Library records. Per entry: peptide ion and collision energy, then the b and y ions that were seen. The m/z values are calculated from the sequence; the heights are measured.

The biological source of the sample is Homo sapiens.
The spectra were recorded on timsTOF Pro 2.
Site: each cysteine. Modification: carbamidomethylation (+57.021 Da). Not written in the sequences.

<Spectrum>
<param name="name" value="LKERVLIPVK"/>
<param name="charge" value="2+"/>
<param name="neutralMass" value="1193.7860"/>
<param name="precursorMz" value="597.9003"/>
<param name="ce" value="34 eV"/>
<m_z>246.181 343.234 371.229 456.318 527.330 626.398 668.471 739.482 824.572 852.567 949.619 953.614 1048.688 1081.709</m_z>
<relInt>179 999 113 137 178 120 66 265 373 111 207 244 922 84</relInt>
<label>"y2" "y3" "b3" "y4" "b4" "b5" "y6" "b6" "y7" "b7" "b8" "y8" "b9" "y9"</label>
</Spectrum>

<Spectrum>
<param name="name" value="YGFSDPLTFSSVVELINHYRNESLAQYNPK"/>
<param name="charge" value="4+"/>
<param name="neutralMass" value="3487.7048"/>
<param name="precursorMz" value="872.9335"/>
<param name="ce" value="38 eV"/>
<m_z>221.092 368.160 455.193 521.272 570.219 660.339 667.272 720.367 741.870 780.356 810.400 867.421 881.404 920.484 923.963 980.505 1028.472 1045.027 1049.526 1094.561 1144.095 1187.611 1202.536 1231.127 1304.661 1355.185 1411.727 1460.254</m_z>
<relInt>700 593 689 374 999 507 529 299 539 556 513 556 320 283 385 646 208 385 289 235 69 609 379 331 465 475 289 182</relInt>
<label>"b2" "b3" "b4" "y4" "b5" "y11++" "b6" "y6" "y12++" "b7" "y13++" "y14++" "b8" "y8" "y15++" "y16++" "b9" "y17++" "y9" "y18++" "y19++" "y20++" "b11" "y21++" "y22++" "y23++" "y24++" "y25++"</label>
</Spectrum>

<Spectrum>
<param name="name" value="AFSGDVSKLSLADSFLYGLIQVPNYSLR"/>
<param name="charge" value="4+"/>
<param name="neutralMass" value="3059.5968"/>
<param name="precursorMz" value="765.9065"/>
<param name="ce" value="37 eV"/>
<m_z>363.166 375.201 664.294 749.394 841.967 848.462 885.483 905.473 992.505 1089.605 1107.078 1156.612</m_z>
<relInt>343 233 240 999 290 336 210 247 222 245 254 280</relInt>
<label>"b4" "y6++" "b7" "y6" "y14++" "y7" "y15++" "b9" "b10" "y9" "b21++" "b22++"</label>
</Spectrum>

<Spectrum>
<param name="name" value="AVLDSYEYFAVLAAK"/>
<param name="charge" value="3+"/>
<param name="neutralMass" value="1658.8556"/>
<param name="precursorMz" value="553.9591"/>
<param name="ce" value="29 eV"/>
<m_z>360.226 501.340 572.377 649.319 719.445 778.362 882.508 941.425 1011.551 1159.531 1261.646</m_z>
<relInt>955 353 500 911 463 353 500 309 999 543 624</relInt>
<label>"y7++" "y5" "y6" "b6" "y7" "b7" "y8" "b8" "y9" "b10" "y11"</label>
</Spectrum>